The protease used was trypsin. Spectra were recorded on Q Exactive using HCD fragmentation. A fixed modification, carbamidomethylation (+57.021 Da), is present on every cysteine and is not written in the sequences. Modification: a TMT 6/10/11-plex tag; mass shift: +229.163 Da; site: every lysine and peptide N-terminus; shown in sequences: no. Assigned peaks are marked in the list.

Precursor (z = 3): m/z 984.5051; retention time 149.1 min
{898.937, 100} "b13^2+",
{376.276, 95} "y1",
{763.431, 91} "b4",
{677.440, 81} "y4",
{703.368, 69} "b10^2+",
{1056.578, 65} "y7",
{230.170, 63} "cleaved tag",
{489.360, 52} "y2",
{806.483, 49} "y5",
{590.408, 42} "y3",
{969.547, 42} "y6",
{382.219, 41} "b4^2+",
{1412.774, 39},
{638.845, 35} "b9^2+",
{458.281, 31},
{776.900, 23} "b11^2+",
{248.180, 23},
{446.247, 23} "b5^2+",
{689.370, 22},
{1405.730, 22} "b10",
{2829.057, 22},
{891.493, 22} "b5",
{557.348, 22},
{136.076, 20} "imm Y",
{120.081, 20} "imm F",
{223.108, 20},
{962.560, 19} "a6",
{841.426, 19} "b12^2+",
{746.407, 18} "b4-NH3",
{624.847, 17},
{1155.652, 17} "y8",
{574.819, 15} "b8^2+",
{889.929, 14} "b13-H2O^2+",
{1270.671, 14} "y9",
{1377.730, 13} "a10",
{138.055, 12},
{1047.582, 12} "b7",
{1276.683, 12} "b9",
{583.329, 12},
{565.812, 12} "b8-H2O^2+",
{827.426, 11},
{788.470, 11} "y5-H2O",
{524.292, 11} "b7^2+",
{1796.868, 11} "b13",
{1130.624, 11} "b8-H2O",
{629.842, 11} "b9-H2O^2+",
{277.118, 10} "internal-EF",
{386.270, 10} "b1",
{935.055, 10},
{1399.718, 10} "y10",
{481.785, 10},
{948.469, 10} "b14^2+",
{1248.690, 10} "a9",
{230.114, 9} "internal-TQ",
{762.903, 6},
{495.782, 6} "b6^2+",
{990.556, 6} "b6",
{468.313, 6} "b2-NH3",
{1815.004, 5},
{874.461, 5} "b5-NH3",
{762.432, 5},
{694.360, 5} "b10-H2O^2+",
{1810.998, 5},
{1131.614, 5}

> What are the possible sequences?
RVYDQVGTQEFEDVSYESTLK (0.99)